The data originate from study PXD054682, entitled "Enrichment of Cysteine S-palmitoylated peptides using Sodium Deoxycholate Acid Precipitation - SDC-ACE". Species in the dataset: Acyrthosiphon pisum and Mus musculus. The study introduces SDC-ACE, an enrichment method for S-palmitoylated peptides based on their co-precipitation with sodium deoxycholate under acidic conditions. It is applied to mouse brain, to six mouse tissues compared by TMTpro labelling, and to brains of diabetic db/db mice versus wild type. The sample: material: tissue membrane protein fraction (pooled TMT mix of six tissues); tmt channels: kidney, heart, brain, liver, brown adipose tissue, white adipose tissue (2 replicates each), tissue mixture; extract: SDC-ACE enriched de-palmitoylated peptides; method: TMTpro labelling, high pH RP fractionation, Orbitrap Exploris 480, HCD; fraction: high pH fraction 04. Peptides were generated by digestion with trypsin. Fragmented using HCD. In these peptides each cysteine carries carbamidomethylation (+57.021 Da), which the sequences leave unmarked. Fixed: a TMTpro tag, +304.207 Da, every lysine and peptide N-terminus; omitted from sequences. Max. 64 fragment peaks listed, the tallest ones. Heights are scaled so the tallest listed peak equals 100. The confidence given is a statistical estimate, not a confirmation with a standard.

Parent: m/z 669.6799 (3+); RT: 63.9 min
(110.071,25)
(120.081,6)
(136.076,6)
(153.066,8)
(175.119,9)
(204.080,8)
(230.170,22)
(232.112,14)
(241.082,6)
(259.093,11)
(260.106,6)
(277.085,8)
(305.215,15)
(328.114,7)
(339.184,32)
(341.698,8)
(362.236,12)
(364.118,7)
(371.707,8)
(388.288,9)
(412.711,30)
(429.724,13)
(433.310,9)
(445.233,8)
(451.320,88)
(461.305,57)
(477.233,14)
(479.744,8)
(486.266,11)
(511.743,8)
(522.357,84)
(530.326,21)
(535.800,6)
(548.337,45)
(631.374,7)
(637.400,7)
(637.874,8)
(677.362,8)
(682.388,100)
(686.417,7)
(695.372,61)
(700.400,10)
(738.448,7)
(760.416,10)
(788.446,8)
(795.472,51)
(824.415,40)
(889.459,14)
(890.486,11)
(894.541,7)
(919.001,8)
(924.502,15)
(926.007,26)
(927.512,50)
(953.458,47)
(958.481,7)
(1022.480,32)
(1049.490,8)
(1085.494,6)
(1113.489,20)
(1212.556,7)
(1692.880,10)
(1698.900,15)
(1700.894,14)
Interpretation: GVSM(+15.99)EECVLCAK, very strong, 99%
Theoretical neutral mass: 2006.0132 Da; Matched intensity: 62%; Backbone bonds with an ion: 11 of 11; Precursor neutral mass: 2006.018 Da; Residues the ladder does not order: none
Ion assignments: 451.320 [y1+]; 522.357 [y2+]; 682.388 [y3+]; 341.698 [y3++]; 795.472 [y4+]; 894.541 [y5+]; 362.236 [b1+]; 461.305 [b2+]; 548.337 [b3+]; 695.372 [b4+]; 824.415 [b5+]; 953.458 [b6+]; 1113.489 [b7+]; 1212.556 [b8+]; 530.326 [b3-H2O+]; 631.374 [b4-CH4SO+]; 677.362 [b4-H2O+]; 760.416 [b5-CH4SO+]; 889.459 [b6-CH4SO+]; 1049.490 [b7-CH4SO+]; 433.310 [a2+]; 1085.494 [a7+]; 232.112 [CV-CO internal]; 241.082 [EE-H2O internal]; 259.093 [EE internal]; 260.106 [CV internal]; 277.085 [M(+15.99)E internal]; 364.118 [SM(+15.99)E internal]; 305.215 [whole tag]